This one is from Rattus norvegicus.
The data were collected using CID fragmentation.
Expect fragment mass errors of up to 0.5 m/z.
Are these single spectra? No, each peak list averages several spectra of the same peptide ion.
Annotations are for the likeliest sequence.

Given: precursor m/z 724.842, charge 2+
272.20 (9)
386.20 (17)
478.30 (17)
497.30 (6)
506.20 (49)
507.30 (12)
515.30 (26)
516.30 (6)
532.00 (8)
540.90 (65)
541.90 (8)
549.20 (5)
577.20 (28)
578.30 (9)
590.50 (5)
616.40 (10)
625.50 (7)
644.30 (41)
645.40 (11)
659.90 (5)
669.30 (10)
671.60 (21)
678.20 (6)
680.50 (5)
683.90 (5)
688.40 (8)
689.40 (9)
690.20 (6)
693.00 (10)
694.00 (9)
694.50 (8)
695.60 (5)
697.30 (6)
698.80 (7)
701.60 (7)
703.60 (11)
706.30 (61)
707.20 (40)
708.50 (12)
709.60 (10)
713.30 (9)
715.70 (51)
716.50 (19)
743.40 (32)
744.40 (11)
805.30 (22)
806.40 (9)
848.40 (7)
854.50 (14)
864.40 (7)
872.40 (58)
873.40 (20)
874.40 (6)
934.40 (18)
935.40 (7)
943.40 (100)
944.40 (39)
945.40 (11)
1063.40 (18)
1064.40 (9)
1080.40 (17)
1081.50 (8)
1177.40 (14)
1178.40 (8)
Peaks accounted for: 272.20 is y(2), 386.20 is y(3), 478.30 is a(5), 497.30 is y(4)-H2O, 506.20 is b(5), 507.30 is b(5) iso1, 515.30 is y(4), 516.30 is y(4) iso1, 540.90 is y(9)(2+), 549.20 is a(6), 577.20 is b(6), 578.30 is b(6) iso1, 590.50 is y(10)(2+), 644.30 is y(5), 645.40 is y(5) iso1, 669.30 is y(12)(2+), 678.20 is a(7), 688.40 is b(7)-H2O, 706.30 is b(7), 715.70 is precursor-H2O(2+), 743.40 is y(6), 744.40 is y(6) iso1, 805.30 is b(8), 806.40 is b(8) iso1, 872.40 is y(7), 873.40 is y(7) iso1, 934.40 is b(9), 935.40 is b(9) iso1, 943.40 is y(8), 944.40 is y(8) iso1, 1063.40 is b(10), 1064.40 is b(10) iso1, 1080.40 is y(9), 1081.50 is y(9) iso1, 1177.40 is b(11), 1178.40 is b(11) iso1
Interpretation: Q(pyro)GTVHAEVEENPR
Chance of being right: 99%
Mods: cyclisation to pyroglutamate on Q1
Elemental formula: C60H93N19O23
Theoretical neutral mass: 1447.6692 Da
Species: Rattus norvegicus
Residues whose order the peaks leave open: G2-T3, P12-R13